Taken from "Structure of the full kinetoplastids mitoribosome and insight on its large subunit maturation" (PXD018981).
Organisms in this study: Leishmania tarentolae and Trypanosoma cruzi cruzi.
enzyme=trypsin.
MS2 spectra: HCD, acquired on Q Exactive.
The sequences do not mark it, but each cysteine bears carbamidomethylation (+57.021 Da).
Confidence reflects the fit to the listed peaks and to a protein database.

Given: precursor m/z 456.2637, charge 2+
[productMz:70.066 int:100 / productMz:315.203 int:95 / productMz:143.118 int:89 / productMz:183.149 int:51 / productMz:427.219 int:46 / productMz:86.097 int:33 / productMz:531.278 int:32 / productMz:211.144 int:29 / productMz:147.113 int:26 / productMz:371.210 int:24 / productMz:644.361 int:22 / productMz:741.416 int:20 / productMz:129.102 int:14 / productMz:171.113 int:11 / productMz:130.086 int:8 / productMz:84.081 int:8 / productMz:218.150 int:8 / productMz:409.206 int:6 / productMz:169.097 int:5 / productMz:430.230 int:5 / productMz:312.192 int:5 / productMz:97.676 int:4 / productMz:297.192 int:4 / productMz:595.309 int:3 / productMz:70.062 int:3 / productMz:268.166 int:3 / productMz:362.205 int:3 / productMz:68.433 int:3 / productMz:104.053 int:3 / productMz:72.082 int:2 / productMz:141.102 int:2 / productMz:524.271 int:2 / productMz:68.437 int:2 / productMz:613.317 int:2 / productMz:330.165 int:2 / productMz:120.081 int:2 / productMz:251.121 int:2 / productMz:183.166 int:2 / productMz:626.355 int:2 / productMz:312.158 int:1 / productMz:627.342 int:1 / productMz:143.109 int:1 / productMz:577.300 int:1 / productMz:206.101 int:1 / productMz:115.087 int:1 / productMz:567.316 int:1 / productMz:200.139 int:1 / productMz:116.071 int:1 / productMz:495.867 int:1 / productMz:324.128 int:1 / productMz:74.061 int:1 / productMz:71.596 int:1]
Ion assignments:
70.07 immonium P
315.20 y3
143.12 a2
183.15 int. LP-CO
427.22 int. PLTD
86.10 immonium L/I
531.28 y5
211.14 int. LP
147.11 y1
371.21 y7 2+
644.36 y6
741.42 y7
129.10 y1-H2O
171.11 b2
130.09 y1-NH3
84.08 immonium K-NH3
218.15 y2
169.10 int. PA
430.23 y4
312.19 int. PLT
297.19 y3-H2O
595.31 int. PLTDPA
268.17 b3
362.21 y7-H2O 2+
141.10 int. PA-CO
524.27 int. PLTDP
330.17 int. LTD
626.36 y6-H2O
312.16 int. LTD-H2O
200.14 y2-H2O
74.06 immonium T
Candidates, best first:
1. GLPLTDPAK (confidence 0.99)
PTMs: none
Chemical formula: C41H70N10O13
Theoretical neutral mass: 910.5124 Da
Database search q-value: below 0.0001
Taxon: Leishmania tarentolae
Observed mass: 910.513 Da
Stretches of unproven order: G1-L2